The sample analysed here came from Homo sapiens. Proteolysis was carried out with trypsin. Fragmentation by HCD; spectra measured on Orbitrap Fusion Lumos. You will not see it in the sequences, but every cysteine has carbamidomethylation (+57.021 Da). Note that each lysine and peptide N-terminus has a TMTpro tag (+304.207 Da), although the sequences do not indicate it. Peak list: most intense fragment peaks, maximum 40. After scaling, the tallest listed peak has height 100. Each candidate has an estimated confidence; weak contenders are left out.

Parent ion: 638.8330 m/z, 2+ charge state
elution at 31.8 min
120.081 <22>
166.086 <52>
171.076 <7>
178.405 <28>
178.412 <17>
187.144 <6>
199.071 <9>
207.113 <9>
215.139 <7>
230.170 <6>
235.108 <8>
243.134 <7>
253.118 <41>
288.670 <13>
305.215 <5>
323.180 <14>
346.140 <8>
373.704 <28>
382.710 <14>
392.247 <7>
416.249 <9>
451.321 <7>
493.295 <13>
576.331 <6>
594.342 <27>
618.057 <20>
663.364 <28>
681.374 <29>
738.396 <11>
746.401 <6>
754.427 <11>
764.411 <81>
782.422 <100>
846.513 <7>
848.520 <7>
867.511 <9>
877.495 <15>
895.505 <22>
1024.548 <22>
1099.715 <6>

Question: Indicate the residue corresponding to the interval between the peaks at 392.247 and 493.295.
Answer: The gap equals 101.048 and corresponds to threonine (T), which has a residue mass of 101.048.

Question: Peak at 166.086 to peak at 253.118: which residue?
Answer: The interval measures 87.032 and matches serine (S), residue mass 87.032.

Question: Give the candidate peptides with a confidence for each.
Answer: STTSTIESF (99%)

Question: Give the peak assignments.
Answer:
- y1, 166.086
- y2, 253.118
- b1, 392.247
- b2, 493.295
- b3, 594.342
- b4, 681.374
- b5, 782.422
- b6, 895.505
- b7, 1024.548
- y2-H2O, 235.108
- b3-H2O, 576.331
- b4-H2O, 663.364
- b5-H2O, 764.411
- b6-H2O, 877.495
- a5, 754.427
- a6, 867.511
- TI-CO internal, 187.144
- TI internal, 215.139
- IE internal, 243.134
- immonium F, 120.081
- cleaved tag, 305.215

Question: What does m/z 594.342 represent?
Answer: At m/z 594.342: b3, corresponding to the first 3 residues (STT), charge 1+.